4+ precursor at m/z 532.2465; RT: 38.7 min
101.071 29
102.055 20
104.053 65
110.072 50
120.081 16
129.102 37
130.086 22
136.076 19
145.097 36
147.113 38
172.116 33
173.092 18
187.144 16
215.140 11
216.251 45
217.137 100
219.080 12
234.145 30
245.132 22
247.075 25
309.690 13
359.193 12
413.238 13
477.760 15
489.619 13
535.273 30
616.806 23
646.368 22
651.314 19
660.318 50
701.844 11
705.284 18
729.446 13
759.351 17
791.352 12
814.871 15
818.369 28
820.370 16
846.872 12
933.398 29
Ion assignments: 147.113 (y1 +K), 234.145 (y2 +S), 413.238 (y7^2), 477.760 (y8^2 +E), 535.273 (y9^2 +D), 616.806 (y10^2 +Y), 660.318 (y11^2 +S), 791.352 (y13^2 +DM[Oxidation]), 245.132 (b2 +ML), 129.102 (y1-18), 130.086 (y1-17), 651.314 (y11-18^2), 759.351 (y13-64^2), 846.872 (y14-17^2), 217.137 (a2), 145.097 (TA-28 internal), 173.092 (TA internal), 187.144 (LT-28 internal), 215.140 (LT internal), 101.071 (imm(Q)), 102.055 (imm(E)), 104.053 (imm(M)), 110.072 (imm(H)), 136.076 (imm(Y))
Shortlist:
1. MLTAQDM[Oxidation]SYDEARNLHSK - near certain, 99%
Elemental formula: C87H140N26O32S2 | Calculated monoisotopic mass: 2124.9568 Da | Mass error: +0.0 ppm | Bond coverage: 9 of 17 | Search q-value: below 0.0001 | Source protein: Spectrin beta chain, non-erythrocytic 1 (Sptbn1, Q62261) | Organism: Mus musculus | Precursor neutral mass: 2124.957 Da | Residues whose order the peaks leave open: M1-L2, T3-Q5, D6-M7, A12-H16
Another precursor seems to contribute: MDLENCPDK (2+), giving 247.075 (b2), 359.193 (y3), 705.284 (y6), 818.369 (y7), 933.398 (y8)

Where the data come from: Species: Mus musculus. Sample conditions: strain: C57BL/10J; extract: SDS lysate, MED FASP LysC and trypsin digest. Digestion of the proteins employed trypsin. Peptides were fragmented with HCD and the spectra were recorded on Q Exactive HF.